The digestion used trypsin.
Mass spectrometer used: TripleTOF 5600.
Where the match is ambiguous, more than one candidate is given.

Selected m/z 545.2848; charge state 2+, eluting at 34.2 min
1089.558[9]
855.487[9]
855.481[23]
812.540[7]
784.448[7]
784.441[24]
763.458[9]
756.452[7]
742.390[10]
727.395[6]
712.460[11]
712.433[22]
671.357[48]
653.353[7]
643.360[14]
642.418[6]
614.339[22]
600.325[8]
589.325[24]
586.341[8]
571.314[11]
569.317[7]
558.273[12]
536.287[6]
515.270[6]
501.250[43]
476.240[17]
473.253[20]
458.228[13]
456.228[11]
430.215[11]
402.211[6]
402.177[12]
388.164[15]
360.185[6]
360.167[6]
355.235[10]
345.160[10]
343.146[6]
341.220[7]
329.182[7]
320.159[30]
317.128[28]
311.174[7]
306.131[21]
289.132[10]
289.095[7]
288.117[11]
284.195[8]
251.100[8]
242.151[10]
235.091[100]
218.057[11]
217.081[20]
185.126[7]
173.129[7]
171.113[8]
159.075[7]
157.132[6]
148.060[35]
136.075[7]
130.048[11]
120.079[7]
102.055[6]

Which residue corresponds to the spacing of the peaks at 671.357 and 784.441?
The difference is 113.084, which corresponds to leucine or isoleucine (L/I), residue mass 113.084.

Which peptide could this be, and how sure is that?
  LAC[Carbamidomethyl]GVIGLASE (prob. 0.99)

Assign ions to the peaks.
148.060: y_1 +E
235.091: y_2 +S
306.131: y_3 +A
476.240: y_5 +GL
589.325: y_6 +I
185.126: b_2 +LA
345.160: b_3 +C[Carbamidomethyl]
402.177: b_4 +G
501.250: b_5 +V
614.339: b_6 +I
671.357: b_7 +G
784.441: b_8 +L
855.481: b_9 +A
130.048: y_1-H2O
217.081: y_2-H2O
288.117: y_3-H2O
458.228: y_5-H2O
571.314: y_6-H2O
727.395: y_8-H2O
653.353: b_7-H2O
157.132: a_2
473.253: a_5
586.341: a_6
643.360: a_7
536.287: p-H2O^2
1089.558: p
159.075: internal-AS
171.113: internal-IG
242.151: internal-GLA
317.128: internal-C[Carbamidomethyl]GV
329.182: internal-GLAS
355.235: internal-IGLA
388.164: internal-AC[Carbamidomethyl]GV
430.215: internal-C[Carbamidomethyl]GVI
102.055: immonium E

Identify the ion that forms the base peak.
The peak at m/z 235.091 is the ion y_2, which here means the last 2 residues (SE), charge 1+.

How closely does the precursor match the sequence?
The calculated m/z comes out at 545.2841, for an error of +1.3 ppm.